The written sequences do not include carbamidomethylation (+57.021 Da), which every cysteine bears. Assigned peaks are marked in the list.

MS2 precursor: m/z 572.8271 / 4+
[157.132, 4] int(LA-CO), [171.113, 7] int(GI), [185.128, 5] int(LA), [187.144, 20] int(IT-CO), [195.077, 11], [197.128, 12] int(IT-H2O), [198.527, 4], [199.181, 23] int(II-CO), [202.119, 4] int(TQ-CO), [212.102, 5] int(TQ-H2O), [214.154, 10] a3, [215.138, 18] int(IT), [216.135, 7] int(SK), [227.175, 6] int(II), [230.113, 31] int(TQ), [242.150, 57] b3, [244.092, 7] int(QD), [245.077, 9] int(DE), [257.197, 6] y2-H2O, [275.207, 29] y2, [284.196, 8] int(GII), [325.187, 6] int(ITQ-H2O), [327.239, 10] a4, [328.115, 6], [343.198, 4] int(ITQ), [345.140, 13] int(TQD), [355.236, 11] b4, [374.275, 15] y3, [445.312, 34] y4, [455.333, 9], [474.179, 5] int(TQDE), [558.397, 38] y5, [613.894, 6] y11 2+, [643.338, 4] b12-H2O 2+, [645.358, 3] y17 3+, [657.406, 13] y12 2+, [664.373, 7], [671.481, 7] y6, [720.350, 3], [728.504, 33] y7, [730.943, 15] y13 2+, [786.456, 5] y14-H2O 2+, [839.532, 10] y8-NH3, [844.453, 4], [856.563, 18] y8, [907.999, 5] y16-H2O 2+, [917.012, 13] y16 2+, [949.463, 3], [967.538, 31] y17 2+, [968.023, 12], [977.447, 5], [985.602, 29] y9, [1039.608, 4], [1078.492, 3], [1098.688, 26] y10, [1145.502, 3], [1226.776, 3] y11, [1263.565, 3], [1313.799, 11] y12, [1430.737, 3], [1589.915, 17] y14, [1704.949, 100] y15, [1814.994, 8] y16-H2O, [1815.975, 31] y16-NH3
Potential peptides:
1. AGIITQDEFSKLEQGLLAVKK: 0.99
Mods: none
Theoretical neutral mass: 2287.2787 Da
Explained intensity: 91%
Bonds covered: 17 of 20
Protein match: argininosuccinate lyase (SMACR_03590, A0A8S9A7M6)
Residues: 56-76
Taxon: Sordaria macrospora
Measured neutral mass: 2287.279 Da

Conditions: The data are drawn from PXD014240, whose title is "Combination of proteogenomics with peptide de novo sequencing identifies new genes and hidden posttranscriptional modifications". The sample was obtained from Sordaria macrospora. Conditions of this sample: strain: R19027 (wild type); genotype: wild type; genome: PRJNA391581; material: mycelium; time: 7 days; medium: BMM liquid medium; method: trypsin digestion, pH 8. Proteolytic enzyme: trypsin.